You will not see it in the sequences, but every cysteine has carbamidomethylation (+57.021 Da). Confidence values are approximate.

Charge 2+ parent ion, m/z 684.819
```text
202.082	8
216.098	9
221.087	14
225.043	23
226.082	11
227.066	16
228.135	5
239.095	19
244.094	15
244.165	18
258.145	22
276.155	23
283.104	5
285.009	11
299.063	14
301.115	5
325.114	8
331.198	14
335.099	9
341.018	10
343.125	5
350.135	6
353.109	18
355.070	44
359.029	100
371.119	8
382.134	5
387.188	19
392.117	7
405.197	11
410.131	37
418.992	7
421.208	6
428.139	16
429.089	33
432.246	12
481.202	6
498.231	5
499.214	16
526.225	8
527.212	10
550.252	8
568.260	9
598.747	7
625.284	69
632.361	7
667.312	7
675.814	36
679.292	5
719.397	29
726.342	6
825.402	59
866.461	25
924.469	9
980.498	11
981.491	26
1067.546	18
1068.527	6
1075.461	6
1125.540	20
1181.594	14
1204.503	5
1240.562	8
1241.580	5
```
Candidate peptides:
1. QDGSGVK(lac)GYEEK - highly likely, 90%
Modified residues: lactylation on K7
Chemical formula: C57H89N15O24
Theoretical neutral mass: 1367.6205 Da
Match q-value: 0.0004
Protein match: Transcriptional repressor p66-beta (GATAD2B, Q8WXI9)
Location: 67-78
Species: Homo sapiens
Observed mass: 1367.623 Da
Residues whose order the peaks leave open: E11-K12
Peak identities:
- 202.082: int. GSG
- 216.098: a2
- 226.082: b2-H2O
- 227.066: b2-NH3
- 244.094: b2
- 258.145: y2-H2O
- 276.155: y2
- 283.104: b3-H2O
- 301.115: b3
- 350.135: int. GYE
- 371.119: b4-NH3
- 387.188: y3-H2O
- 405.197: y3
- 421.208: int. K(lac)GY
- 428.139: b5-NH3
- 526.225: b6-H2O
- 527.212: b6-NH3
- 550.252: y4-H2O
- 568.260: y4
- 625.284: y5
- 675.814: precursor-H2O^2
- 726.342: b7-H2O
- 825.402: y6
- 924.469: y7
- 981.491: y8
- 1068.527: y9
- 1075.461: b10-H2O
- 1125.540: y10
- 1204.503: b11-H2O
- 1240.562: y11

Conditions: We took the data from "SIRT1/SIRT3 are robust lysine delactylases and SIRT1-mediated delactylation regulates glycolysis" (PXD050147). Source organism: Homo sapiens. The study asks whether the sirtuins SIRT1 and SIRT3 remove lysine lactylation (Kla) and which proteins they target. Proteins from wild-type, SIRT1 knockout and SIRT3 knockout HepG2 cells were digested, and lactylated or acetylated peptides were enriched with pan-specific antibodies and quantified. Sample conditions: strain: HepG2; material: cells; health: hepatoblastoma; genotype: SIRT1 knockout; extract: lysine lactylation peptide enrichment (pan anti-Kla). Proteins were cut into peptides with trypsin. The instrument in this experiment was Q Exactive HF; ions were fragmented by HCD.